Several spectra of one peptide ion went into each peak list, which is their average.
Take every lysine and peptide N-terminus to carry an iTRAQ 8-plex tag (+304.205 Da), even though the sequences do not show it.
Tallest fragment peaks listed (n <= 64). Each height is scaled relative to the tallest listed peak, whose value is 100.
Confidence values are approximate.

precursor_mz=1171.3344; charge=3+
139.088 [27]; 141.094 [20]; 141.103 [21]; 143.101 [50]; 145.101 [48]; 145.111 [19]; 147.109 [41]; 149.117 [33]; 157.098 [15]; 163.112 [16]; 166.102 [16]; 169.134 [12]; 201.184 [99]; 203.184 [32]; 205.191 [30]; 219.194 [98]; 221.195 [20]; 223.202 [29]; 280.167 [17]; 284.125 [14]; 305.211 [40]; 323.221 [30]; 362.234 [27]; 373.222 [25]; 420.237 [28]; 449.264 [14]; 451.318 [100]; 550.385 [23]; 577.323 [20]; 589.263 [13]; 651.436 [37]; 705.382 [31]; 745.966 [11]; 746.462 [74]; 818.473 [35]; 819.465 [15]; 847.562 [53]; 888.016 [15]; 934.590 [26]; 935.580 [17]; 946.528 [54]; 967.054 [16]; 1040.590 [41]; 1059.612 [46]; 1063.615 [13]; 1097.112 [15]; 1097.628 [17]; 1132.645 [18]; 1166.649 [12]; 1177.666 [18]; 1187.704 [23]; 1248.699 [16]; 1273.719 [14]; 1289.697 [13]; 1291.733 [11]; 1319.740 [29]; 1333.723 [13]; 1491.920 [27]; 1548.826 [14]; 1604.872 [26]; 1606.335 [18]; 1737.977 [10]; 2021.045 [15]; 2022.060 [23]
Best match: GSQQLQLKPGESAFIAANESPVTVK - 99%
Modified residues: only the fixed ones
Chemical formula: C135[13C]21H259N40[15N]3O47
Calculated monoisotopic mass: 3510.9814 Da
Bonds covered: 20 of 24
Protein: Mannose-6-phosphate isomerase (manA, P00946)
Species: Escherichia coli
Peaks accounted for: 284.125 = internal PGE, 305.211 = cleaved tag, 362.234 = b1, 449.264 = b2, 451.318 = y1, 550.385 = y2, 577.323 = b3, 589.263 = internal PGESAF, 651.436 = y3, 705.382 = b4, 746.462 = b8++, 818.473 = b5, 819.465 = b5 isotope, 847.562 = y5, 888.016 = b11++, 934.590 = y6, 935.580 = y6 isotope, 946.528 = b6, 967.054 = b13++, 1040.590 = b14++, 1059.612 = b7, 1063.615 = y7, 1097.112 = b15++, 1097.628 = b15++ isotope, 1132.645 = b16++, 1177.666 = y8, 1248.699 = y9, 1289.697 = b19++, 1319.740 = y10, 1491.920 = b8, 1737.977 = y14, 2021.045 = y17, 2022.060 = y17 isotope

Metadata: Sample source (organism): Escherichia coli. The peptide ions were fragmented by HCD.